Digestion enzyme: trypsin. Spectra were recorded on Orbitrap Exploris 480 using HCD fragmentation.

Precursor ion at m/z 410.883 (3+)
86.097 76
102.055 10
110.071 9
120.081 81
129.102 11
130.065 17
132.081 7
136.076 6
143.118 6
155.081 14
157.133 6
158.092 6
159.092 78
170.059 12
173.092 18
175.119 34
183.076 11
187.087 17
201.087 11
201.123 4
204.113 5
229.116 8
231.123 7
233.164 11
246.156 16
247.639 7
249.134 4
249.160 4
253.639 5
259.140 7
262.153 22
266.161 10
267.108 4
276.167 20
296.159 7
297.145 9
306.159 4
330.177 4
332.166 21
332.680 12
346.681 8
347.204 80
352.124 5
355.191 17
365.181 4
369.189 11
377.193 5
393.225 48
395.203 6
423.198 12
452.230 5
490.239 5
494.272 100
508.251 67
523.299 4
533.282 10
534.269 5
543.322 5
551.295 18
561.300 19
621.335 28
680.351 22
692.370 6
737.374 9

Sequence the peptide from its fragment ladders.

The 3+ precursor ion, m/z 410.883, has neutral mass 1229.627 Da.

y ladder, starting at 19.018 for water plus a proton, read from the C-terminus:
y1 175.119: +156.101 = R
y2 276.167: +101.048 = T
y3 347.204: +71.037 = A
y4 494.272: +147.068 = F
y5 680.351: +186.079 = W
Taking the last y ion from MH+ leaves 550.28 = a gap (residues unknown)

The b-ion series, read from the N-terminus, with a start of 1.007 (one proton):
b2 266.161: +265.154 = a mass that would fit H + K
b3 395.203: +129.042 = E
b4 452.230: +57.027 = G
b5 551.295: +99.065 = V
b6 737.374: +186.079 = W

What the steps support is <gap 265.154>EGVWFATR; they leave the rest open.

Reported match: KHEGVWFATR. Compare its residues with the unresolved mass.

KH weighs 265.154, for the gap of 265.154.
Its calculated mass is 1229.631 Da, and the precursor gives 1229.627.

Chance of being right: 0.99
Fragment assignments:
  175.119 y1
  276.167 y2
  347.204 y3
  494.272 y4
  247.639 y4²⁺
  680.351 y5
  266.161 b2
  395.203 b3
  452.230 b4
  551.295 b5
  737.374 b6
  369.189 b6²⁺
  158.092 y1-NH3
  259.140 y2-NH3
  330.177 y3-NH3
  332.166 y5-NH3²⁺
  249.134 b2-NH3
  377.193 b3-H2O
  533.282 b5-H2O
  534.269 b5-NH3
  523.299 a5
  155.081 int AT-H2O
  173.092 int AT
  267.108 int HE
  423.198 int HEGV
  102.055 immonium E
  110.071 immonium H
  120.081 immonium F
  159.092 immonium W